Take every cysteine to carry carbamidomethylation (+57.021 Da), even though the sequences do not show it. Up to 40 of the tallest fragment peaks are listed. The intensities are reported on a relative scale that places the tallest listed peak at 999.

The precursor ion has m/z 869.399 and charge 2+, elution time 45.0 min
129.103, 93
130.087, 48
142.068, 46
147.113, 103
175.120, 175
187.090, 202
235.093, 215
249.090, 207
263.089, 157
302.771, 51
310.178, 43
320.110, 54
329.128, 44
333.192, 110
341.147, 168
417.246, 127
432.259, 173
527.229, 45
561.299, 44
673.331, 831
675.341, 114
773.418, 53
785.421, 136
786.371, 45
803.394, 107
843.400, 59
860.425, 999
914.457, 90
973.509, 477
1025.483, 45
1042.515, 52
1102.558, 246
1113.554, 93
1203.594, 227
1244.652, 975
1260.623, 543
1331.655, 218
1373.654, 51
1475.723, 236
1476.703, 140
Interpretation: MMGSAGTEIGQNEGSLR
P(correct): 0.99
Elemental formula: C68H116N22O27S2
Monoisotopic mass: 1736.7822 Da
Intensity explained: 52%
Cleavages seen: 13 of 16
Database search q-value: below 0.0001
Source protein: SAM50-like protein CG7639 (CG7639, Q9V784)
Protein positions: 106-122
Stretches of unproven order: G14-L16
Peak labels: 175.12 is y1 | 432.26 is y4 | 561.30 is y5 | 675.34 is y6 | 803.39 is y7 | 860.43 is y8 | 973.51 is y9 | 1102.56 is y10 | 1203.59 is y11 | 1260.62 is y12 | 1331.66 is y13 | 1475.72 is y15 | 263.09 is b2 | 320.11 is b3 | 786.37 is y7-NH3 | 843.40 is y8-NH3 | 235.09 is a2

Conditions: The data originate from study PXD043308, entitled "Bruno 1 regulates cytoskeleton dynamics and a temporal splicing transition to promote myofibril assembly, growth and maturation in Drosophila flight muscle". In terms of species, the sample is from Drosophila melanogaster. Experimental condition: material: flight muscle. The protease used was trypsin. Setup: Q Exactive HF, HCD.